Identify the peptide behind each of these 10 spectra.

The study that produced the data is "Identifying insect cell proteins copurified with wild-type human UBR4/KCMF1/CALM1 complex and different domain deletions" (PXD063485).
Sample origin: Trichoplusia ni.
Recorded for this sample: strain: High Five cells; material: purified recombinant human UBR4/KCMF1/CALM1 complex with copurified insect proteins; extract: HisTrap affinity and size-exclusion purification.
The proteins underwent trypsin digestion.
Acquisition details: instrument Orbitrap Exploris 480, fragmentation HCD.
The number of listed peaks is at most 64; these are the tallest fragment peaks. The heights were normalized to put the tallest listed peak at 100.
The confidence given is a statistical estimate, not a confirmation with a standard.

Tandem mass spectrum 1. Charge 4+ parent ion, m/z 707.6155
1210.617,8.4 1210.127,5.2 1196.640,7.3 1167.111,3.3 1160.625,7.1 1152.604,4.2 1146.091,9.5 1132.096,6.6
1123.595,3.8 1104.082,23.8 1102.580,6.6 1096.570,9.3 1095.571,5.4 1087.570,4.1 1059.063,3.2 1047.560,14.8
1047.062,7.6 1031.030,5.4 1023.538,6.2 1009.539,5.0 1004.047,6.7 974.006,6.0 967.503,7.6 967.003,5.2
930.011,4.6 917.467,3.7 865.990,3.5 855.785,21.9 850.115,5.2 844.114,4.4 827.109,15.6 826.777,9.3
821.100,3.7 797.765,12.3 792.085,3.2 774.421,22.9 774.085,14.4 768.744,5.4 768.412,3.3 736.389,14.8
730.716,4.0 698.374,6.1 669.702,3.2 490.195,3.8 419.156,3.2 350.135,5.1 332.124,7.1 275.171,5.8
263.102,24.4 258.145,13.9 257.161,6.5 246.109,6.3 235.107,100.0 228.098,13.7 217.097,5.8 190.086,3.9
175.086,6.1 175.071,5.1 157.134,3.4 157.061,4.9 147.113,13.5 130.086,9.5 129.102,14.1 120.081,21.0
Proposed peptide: DFSSALNSFEELQRAYTRAAPVVQK 0.90
Formula: C125H195N35O40
Precursor mass error: +1.0 ppm
Share of listed intensity explained: 72%
Protein: Eukaryotic translation initiation factor 3 subunit C (LOC113503061, A0A7E5WK01)
Assigned peaks: 120.08 imm F, 129.10 y1-H2O+, 130.09 y1-NH3+, 147.11 y1+, 157.06 internal SS-H2O, 175.07 internal SS, 228.10 internal SSA-H2O, 235.11 a2+, 246.11 internal SSA, 257.16 y2-H2O+, 258.15 y2-NH3+, 263.10 b2+, 275.17 y2+, 332.12 b3-H2O+, 350.14 b3+, 419.16 b4-H2O+, 490.20 b5-H2O+, 698.37 y18+++, 736.39 y19+++, 774.09 y20+++, 774.42 y20+++ isotope, 797.77 y21+++, 826.78 y22+++, 827.11 y22+++ isotope, 855.79 y23+++, 930.01 y16++, 1047.06 y18++, 1047.56 y18++ isotope, 1095.57 y19-NH3++, 1104.08 y19++, 1160.63 y20++

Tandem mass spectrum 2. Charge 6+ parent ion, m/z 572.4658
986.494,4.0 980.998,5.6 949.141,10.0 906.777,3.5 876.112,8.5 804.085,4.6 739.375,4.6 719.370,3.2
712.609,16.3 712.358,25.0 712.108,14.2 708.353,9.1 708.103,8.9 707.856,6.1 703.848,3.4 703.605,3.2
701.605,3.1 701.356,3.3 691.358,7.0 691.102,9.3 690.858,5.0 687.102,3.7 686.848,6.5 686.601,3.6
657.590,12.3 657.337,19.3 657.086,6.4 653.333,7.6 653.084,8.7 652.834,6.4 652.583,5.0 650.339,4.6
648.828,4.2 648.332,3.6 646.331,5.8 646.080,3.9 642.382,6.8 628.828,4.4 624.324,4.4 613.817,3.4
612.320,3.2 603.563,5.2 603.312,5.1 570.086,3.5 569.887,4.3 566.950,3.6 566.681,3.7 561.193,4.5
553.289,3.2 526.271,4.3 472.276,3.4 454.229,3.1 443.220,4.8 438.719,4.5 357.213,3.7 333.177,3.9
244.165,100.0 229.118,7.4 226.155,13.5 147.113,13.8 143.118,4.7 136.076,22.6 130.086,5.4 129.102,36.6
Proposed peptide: KLDNPNGHVDTSRGIVAADGRVHTNYGIIDPK 0.90
Formula: C147H237N47O48
Precursor mass error: -1.1 ppm
Share of listed intensity explained: 44%
Protein: Protein 4.1 homolog isoform X1 (LOC113494423, A0A7E5VJS5)
Assigned peaks: 129.10 y1-H2O+, 130.09 y1-NH3+, 136.08 imm Y, 147.11 y1+, 226.16 y2-H2O+, 244.17 y2+, 357.21 b3+, 438.72 b8++, 454.23 b4-NH3+, 472.28 y4+, 642.38 y6+, 739.38 b7+, 804.09 b23+++, 949.14 b27+++, 981.00 b19++

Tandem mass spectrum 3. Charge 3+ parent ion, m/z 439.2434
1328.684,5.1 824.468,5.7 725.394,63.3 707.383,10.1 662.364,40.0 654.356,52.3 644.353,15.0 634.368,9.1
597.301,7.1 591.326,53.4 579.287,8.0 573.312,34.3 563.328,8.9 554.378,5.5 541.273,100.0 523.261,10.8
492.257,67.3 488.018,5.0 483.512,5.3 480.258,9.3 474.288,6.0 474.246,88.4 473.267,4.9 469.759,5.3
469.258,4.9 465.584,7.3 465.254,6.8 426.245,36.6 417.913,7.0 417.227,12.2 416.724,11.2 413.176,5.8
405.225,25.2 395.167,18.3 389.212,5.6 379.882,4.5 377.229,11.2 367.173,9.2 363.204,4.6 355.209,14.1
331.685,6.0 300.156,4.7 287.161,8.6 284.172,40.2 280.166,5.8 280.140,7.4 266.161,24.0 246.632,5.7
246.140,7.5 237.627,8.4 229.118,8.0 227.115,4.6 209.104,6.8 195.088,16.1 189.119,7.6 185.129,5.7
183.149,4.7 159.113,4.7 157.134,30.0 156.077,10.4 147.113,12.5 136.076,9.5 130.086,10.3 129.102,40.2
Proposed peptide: HGPISVAIDAAHK 0.99
Formula: C58H94N18O17
Precursor mass error: +3.0 ppm
Share of listed intensity explained: 83%
Protein: Digestive cysteine proteinase 2 (LOC113494464, A0A7E5VJZ2)
Assigned peaks: 129.10 y1-H2O+, 130.09 y1-NH3+, 147.11 y1+, 157.13 internal AI-CO, 185.13 internal AI, 195.09 b2+, 209.10 internal AH, 229.12 internal ID, 237.63 b5-H2O++, 246.63 b5++, 266.16 y2-H2O+, 280.14 internal AAH, 284.17 y2+, 287.16 b6-H2O++, 300.16 internal AID, 331.69 b7++, 355.21 y3+, 363.20 y7++, 377.23 a4+, 395.17 internal DAAH, 405.23 b4+, 426.25 y4+, 474.25 b5-H2O+, 492.26 b5+, 523.26 y5-H2O+, 541.27 y5+, 563.33 a6+, 573.31 b6-H2O+, 591.33 b6+, 634.37 a7+, 644.35 b7-H2O+, 654.36 y6+, 662.36 b7+, 707.38 y7-H2O+, 725.39 y7+, 824.47 y8+

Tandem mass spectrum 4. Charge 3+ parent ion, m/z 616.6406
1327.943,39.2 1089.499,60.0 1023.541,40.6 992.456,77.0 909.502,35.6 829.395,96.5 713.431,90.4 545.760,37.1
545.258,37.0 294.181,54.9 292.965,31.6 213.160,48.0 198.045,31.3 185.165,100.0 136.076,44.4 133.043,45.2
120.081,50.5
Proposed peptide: LVLSVC(cam)SPYFQEMFK 0.90
Formula: C86H130N18O23S2
Precursor mass error: +0.1 ppm
Share of listed intensity explained: 71%
Protein: Protein tramtrack, beta isoform-like isoform X9 (LOC113508048, A0A7E5X0X9)
Assigned peaks: 120.08 imm F, 133.04 imm C(cam), 136.08 imm Y, 185.17 a2+, 213.16 b2+, 294.18 y2+, 545.26 y8++, 545.76 y8++ isotope, 829.40 y6+, 992.46 y7+, 1089.50 y8+

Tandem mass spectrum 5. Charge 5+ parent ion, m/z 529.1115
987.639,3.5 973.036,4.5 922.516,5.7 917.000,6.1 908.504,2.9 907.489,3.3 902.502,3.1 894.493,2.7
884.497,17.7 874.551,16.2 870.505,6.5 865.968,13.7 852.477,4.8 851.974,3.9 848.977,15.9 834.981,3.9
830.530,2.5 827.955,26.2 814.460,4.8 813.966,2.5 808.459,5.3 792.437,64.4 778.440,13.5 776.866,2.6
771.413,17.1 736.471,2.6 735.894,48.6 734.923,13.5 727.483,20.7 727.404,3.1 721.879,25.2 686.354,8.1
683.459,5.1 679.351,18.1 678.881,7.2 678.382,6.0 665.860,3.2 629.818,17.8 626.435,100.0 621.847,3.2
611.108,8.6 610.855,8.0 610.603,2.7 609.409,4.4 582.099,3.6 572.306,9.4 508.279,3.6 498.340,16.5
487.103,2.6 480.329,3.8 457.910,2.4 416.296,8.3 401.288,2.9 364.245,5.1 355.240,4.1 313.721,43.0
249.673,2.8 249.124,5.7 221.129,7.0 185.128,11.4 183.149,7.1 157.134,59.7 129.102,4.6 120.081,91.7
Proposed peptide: ALDNRLFNVRQDVLLFTPILRK 0.90
Formula: C121H201N35O31
Precursor mass error: -0.6 ppm
Share of listed intensity explained: 56%
Protein: Nuclear pore complex protein Nup85 (LOC113492237, A0A7E5VAW0)
Assigned peaks: 120.08 imm F, 129.10 y1-H2O+, 157.13 a2+, 185.13 b2+, 221.13 internal FT-CO, 249.12 internal FT, 313.72 y5++, 355.24 y6-H2O++, 364.25 y6++, 416.30 y3+, 480.33 internal PILR, 609.41 y5-NH3+, 626.44 y5+, 721.88 b12++, 727.48 y6+, 771.41 b13++, 827.96 b14++, 874.55 y7+, 884.50 b15++, 987.64 y8+

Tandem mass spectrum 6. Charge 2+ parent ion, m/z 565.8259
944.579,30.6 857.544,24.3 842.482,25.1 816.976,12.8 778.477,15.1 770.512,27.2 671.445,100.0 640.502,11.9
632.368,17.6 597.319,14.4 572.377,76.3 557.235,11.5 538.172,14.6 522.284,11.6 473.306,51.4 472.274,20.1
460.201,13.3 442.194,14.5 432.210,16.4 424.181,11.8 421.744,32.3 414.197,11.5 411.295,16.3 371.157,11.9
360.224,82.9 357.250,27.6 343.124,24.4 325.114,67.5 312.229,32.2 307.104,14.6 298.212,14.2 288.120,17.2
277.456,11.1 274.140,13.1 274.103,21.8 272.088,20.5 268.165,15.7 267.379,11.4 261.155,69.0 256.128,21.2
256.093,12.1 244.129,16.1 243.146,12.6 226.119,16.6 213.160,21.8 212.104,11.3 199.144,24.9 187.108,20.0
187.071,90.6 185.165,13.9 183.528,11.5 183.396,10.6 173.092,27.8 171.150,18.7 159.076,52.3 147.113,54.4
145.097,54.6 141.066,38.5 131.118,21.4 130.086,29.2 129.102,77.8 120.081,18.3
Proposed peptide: ADSSVVVIVNK 0.99
Formula: C49H87N13O17
Precursor mass error: +2.6 ppm
Share of listed intensity explained: 64%
Protein: Death-inducer obliterator 1 (LOC113501928, A0A7E5WEA6)
Assigned peaks: 129.10 y1-H2O+, 130.09 y1-NH3+, 147.11 y1+, 159.08 a2+, 171.15 internal VV-CO, 185.17 internal VI-CO, 187.07 b2+, 187.11 internal SV, 199.14 internal VV, 213.16 internal VI, 243.15 y2-H2O+, 244.13 y2-NH3+, 256.09 b3-H2O+, 256.13 internal SSV-H2O, 261.16 y2+, 274.10 b3+, 274.14 internal SSV, 298.21 internal VVV, 312.23 internal VVI, 343.12 b4-H2O+, 360.22 y3+, 411.30 internal VVVI, 432.21 a5+, 442.19 b5-H2O+, 460.20 b5+, 473.31 y4+, 572.38 y5+, 671.45 y6+, 770.51 y7+, 857.54 y8+, 944.58 y9+

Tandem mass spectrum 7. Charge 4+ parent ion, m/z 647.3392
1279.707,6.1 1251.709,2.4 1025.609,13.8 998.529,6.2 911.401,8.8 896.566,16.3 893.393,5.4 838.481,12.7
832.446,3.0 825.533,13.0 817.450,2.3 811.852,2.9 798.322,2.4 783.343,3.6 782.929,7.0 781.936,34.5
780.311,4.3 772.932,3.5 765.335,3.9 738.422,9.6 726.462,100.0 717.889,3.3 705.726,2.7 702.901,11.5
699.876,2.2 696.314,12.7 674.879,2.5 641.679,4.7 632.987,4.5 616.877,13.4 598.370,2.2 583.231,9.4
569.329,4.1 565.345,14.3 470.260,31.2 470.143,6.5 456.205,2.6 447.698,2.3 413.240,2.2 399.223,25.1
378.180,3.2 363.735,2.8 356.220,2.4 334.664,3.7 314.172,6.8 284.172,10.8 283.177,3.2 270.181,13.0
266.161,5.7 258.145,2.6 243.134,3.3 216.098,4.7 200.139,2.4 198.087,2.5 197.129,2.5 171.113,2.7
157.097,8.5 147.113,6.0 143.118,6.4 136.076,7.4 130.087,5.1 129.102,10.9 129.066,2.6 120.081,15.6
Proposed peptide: GC(cam)HDLLSQLSAGDVRDALLPALHK 0.99
Formula: C111H184N34O35S
Precursor mass error: -4.1 ppm
Share of listed intensity explained: 37%
Protein: EIF-2-alpha kinase activator GCN1 (LOC113504678, A0A7E5WRW0)
Assigned peaks: 129.10 y1-H2O+, 130.09 y1-NH3+, 147.11 y1+, 198.09 internal SAG-H2O, 216.10 internal SAG, 266.16 y2-H2O+, 283.18 y5++, 284.17 y2+, 413.24 internal DALL, 456.21 b8++, 470.14 b4+, 565.35 y5+, 583.23 b5+, 616.88 y11++, 696.31 b6+, 702.90 y13++, 738.42 y14++, 765.34 b7-H2O+, 772.93 y15-H2O++, 781.94 y15++, 783.34 b7+, 838.48 y16++, 893.39 b8-H2O+, 911.40 b8+

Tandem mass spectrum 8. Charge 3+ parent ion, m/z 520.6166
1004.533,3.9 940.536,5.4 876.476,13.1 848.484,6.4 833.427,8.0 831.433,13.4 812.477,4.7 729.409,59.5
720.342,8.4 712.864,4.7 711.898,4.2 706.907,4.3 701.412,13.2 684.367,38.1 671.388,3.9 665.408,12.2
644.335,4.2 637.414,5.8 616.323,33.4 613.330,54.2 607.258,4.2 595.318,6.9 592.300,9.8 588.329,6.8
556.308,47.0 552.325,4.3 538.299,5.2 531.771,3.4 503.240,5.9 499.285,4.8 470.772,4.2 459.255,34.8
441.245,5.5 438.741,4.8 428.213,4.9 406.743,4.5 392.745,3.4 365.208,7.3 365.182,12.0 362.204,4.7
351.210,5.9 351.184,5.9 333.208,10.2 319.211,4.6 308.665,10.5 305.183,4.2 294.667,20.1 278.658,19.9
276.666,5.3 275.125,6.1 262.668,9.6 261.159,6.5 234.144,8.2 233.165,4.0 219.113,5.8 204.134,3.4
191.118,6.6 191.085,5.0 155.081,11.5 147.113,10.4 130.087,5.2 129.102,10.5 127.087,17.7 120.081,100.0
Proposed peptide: M(ox)AGRALLFAGPPGTGK 0.99
Formula: C69H114N20O19S
Precursor mass error: -0.6 ppm
Share of listed intensity explained: 78%
Protein: RuvB-like helicase (LOC113495045, A0A7E5VM91)
Assigned peaks: 120.08 imm F, 129.10 y1-H2O+, 130.09 y1-NH3+, 147.11 y1+, 155.08 b2-CH4SO+, 191.09 a2+, 191.12 internal FA-CO, 204.13 y2+, 219.11 internal FA, 233.17 internal LF-CO, 261.16 internal LF, 278.66 y6++, 305.18 y3+, 308.67 b6++, 362.20 y4+, 365.21 b7++, 438.74 b8++, 441.25 y5-H2O+, 459.26 y5+, 499.29 precursor-CH4SO+++, 503.24 b5+, 538.30 y6-H2O+, 552.33 b6-CH4SO+, 556.31 y6+, 588.33 a6+, 595.32 y7-H2O+, 613.33 y7+, 616.32 b6+, 665.41 b7-CH4SO+, 671.39 y14++, 684.37 y8+, 701.41 a7+, 706.91 y15++, 729.41 b7+, 812.48 b8-CH4SO+, 831.43 y9+, 848.48 a8+, 876.48 b8+, 940.54 b10-CH4SO+, 1004.53 b10+

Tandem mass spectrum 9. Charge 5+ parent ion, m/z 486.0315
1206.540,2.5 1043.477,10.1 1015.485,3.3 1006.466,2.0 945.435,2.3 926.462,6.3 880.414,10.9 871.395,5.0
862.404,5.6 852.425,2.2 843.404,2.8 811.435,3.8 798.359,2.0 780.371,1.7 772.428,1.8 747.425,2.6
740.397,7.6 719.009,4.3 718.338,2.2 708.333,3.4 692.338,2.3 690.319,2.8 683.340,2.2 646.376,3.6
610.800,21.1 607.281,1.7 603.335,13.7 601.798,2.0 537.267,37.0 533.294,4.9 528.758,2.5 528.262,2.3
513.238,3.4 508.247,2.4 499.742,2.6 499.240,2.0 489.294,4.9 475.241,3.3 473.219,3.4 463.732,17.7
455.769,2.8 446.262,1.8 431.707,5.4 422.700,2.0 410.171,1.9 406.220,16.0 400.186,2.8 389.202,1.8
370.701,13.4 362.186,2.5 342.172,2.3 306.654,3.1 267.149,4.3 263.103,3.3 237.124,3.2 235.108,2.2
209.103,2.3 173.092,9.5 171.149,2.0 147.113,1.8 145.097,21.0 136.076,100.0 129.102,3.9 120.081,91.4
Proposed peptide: TATYERGTYYFFDAHNWRK 0.99
Formula: C113H152N30O31
Precursor mass error: -1.2 ppm
Share of listed intensity explained: 84%
Protein: Regulator of gene activity isoform X1 (LOC113499390, A0A7E5W4V9)
Assigned peaks: 120.08 imm F, 129.10 y1-H2O+, 136.08 imm Y, 145.10 a2+, 147.11 y1+, 173.09 b2+, 209.10 internal AH, 235.11 internal FD-CO, 263.10 internal FD, 362.19 y5-NH3++, 370.70 y5++, 406.22 y6++, 410.17 internal FFD, 431.71 b8-H2O++, 463.73 y7++, 489.29 y3+, 513.24 b9-H2O++, 528.26 y8-H2O++, 528.76 y8-NH3++, 537.27 y8++, 601.80 y9-H2O++, 603.34 y4+, 610.80 y9++, 692.34 y10++, 718.34 y16+++, 740.40 y5+, 811.44 y6+, 852.43 a8+, 862.40 b8-H2O+, 880.41 b8+, 926.46 y7+, 1015.49 a9+, 1043.48 b9+, 1206.54 b10+

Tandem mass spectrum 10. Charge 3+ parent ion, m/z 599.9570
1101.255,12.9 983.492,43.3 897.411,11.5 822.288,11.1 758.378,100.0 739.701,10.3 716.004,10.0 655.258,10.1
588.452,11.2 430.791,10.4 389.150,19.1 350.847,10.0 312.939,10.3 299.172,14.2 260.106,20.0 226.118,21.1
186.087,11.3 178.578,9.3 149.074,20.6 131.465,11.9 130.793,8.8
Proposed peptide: MQELGQQPQPGADRDK 0.90
Formula: C73H120N24O27S
Precursor mass error: +0.9 ppm
Share of listed intensity explained: 59%
Assigned peaks: 186.09 internal GQ, 226.12 internal QP, 260.11 b2+, 299.17 internal LGQ, 389.15 b3+, 758.38 y7+, 983.49 y9+